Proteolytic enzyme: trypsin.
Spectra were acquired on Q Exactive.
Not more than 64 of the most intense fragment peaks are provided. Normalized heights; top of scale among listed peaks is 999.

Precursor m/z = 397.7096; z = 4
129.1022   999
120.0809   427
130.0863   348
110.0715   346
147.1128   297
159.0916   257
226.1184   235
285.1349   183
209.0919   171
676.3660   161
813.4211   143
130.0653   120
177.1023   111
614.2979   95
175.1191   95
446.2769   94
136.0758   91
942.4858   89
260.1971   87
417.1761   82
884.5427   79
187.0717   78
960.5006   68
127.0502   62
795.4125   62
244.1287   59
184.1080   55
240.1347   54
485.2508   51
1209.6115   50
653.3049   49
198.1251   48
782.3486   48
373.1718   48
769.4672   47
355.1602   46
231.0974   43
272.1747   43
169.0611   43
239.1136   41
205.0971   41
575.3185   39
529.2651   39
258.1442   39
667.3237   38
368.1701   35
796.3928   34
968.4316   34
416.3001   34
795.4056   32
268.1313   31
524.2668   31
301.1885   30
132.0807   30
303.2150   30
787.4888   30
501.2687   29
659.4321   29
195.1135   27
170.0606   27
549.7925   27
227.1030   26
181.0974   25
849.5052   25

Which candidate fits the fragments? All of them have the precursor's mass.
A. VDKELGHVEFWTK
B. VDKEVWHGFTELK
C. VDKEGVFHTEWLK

Choice C (VDKEGVFHTEWLK). Matched b and y fragment ions: 1 for A, 2 for B and 8 for C.

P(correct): 99%
Assignments:
y1	147.1128
y2	260.1971
y3	446.2769
y4	575.3185
y5	676.3660
y6	813.4211
y7	960.5006
b5	529.2651
y1-H2O	129.1022
y1-NH3	130.0863
y6-H2O	795.4125
y6-NH3	796.3928
y7-H2O	942.4858
y9-H2O^2+	549.7925
a5	501.2687
internal EG-H2O	169.0611
internal EG	187.0717
internal TE	231.0974
internal HT	239.1136
internal KE-H2O	240.1347
internal DK	244.1287
internal KE	258.1442
internal FH	285.1349
internal DKE-H2O	355.1602
internal DKE	373.1718
internal TEW	417.1761
internal VFHT	485.2508
imm(H)	110.0715
imm(F)	120.0809
imm(W)	159.0916